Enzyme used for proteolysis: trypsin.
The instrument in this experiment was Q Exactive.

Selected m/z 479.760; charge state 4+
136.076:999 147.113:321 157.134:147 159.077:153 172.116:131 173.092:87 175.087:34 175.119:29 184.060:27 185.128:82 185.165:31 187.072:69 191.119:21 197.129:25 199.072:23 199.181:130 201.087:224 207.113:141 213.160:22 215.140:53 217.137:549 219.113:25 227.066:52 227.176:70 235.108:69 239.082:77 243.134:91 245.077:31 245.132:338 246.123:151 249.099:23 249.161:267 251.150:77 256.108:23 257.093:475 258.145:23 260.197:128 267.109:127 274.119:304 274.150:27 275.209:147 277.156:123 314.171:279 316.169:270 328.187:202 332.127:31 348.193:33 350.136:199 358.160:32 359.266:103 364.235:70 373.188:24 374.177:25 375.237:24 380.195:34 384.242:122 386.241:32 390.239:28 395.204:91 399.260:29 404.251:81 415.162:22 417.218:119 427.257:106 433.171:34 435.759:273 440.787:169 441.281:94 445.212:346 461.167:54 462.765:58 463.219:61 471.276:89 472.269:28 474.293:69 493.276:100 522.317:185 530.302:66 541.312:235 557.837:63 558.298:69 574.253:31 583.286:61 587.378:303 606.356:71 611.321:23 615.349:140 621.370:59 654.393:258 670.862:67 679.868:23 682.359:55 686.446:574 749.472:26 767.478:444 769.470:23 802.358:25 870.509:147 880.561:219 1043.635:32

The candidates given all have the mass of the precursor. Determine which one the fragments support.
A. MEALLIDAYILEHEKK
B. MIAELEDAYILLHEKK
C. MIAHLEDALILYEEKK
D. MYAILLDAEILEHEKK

MIAELEDAYILLHEKK, choice B. Match counts for b and y ions: 9 for A, 19 for B, 5 for C and 4 for D.

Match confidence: very high
Ion assignments: 136.076: Y immonium | 147.113: y1 | 157.134: internal-IA-CO | 159.077: internal-DA-CO | 173.092: internal-AE-CO | 185.128: internal-IA | 187.072: internal-DA | 199.181: internal-IL-CO | 201.087: internal-AE | 207.113: internal-AY-CO | 215.140: internal-EL-CO | 217.137: a2 | 227.066: internal-ED-H2O | 227.176: internal-IL | 235.108: internal-AY | 243.134: internal-EL | 245.077: internal-ED | 245.132: b2 | 249.099: internal-HE-H2O | 249.161: internal-YI-CO | 251.150: internal-LH | 258.145: internal-EK | 267.109: internal-HE | 275.209: y2 | 277.156: internal-YI | 314.171: internal-IAE | 316.169: b3 | 348.193: internal-AYI | 350.136: internal-DAY | 358.160: internal-LED | 364.235: internal-LLH | 375.237: y6-H2O²⁺ | 380.195: internal-LHE | 384.242: y6²⁺ | 386.241: y3-H2O | 390.239: internal-YIL | 395.204: internal-HEK | 404.251: y3 | 417.218: a4 | 427.257: internal-IAEL | 440.787: y7²⁺ | 445.212: b4 | 463.219: internal-DAYI | 493.276: internal-LLHE | 522.317: y8²⁺ | 530.302: a5 | 541.312: y4 | 557.837: y9²⁺ | 558.298: b5 | 615.349: y10²⁺ | 654.393: y5 | 670.862: y11-H2O²⁺ | 679.868: y11²⁺ | 749.472: y6-H2O | 767.478: y6 | 802.358: b7 | 880.561: y7 | 1043.635: y8